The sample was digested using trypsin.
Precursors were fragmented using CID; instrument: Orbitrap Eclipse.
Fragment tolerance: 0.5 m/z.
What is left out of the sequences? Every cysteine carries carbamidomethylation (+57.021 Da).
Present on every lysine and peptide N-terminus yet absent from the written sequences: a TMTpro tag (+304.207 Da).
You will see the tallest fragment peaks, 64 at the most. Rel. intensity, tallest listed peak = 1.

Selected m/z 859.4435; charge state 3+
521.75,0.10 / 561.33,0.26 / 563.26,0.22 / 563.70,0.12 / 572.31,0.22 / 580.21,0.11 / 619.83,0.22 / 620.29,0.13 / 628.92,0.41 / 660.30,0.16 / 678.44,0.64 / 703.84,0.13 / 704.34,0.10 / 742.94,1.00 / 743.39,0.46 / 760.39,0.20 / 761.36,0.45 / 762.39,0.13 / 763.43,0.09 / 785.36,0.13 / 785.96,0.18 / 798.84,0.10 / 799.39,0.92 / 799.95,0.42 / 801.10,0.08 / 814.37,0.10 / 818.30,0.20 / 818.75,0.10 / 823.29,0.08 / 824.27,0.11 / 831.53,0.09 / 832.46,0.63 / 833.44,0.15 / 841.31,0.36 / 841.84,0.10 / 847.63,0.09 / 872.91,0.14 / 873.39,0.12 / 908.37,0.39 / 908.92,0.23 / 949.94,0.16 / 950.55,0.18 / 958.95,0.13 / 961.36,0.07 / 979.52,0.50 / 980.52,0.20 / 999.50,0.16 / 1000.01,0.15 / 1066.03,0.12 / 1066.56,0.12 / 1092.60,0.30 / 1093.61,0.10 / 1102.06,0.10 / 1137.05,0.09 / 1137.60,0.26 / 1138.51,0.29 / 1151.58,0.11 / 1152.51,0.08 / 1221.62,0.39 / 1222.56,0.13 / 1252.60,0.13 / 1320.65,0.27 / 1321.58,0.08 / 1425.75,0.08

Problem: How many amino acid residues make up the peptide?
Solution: The peptide is 21 residues long.

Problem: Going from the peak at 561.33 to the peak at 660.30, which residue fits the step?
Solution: That is a gap of 98.97, so it matches valine (V) (residue mass 99.07).

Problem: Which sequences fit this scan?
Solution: EAAAHEETLVELFATVDAAER
Chance of being right: 99%

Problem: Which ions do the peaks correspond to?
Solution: 521.75 is b7++, 561.33 is y5, 572.31 is b8++, 628.92 is b9++, 660.30 is y6, 678.44 is b10++, 742.94 is b11++, 761.36 is y7, 762.39 is y7 iso1, 799.39 is b12++, 832.46 is y8, 833.44 is y8 iso1, 872.91 is b13++, 908.37 is b14++, 958.95 is b15++, 961.36 is y9-H2O, 979.52 is y9, 980.52 is y9 iso1, 1066.03 is b17++, 1092.60 is y10, 1093.61 is y10 iso1, 1102.06 is b18++, 1137.05 is b19++, 1221.62 is y11, 1222.56 is y11 iso1, 1320.65 is y12, 1321.58 is y12 iso1

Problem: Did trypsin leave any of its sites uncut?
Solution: No site was missed.

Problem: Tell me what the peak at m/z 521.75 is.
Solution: m/z 521.75 is identified as b7++, representing the first 7 residues (EAAAHEE), charge 2+.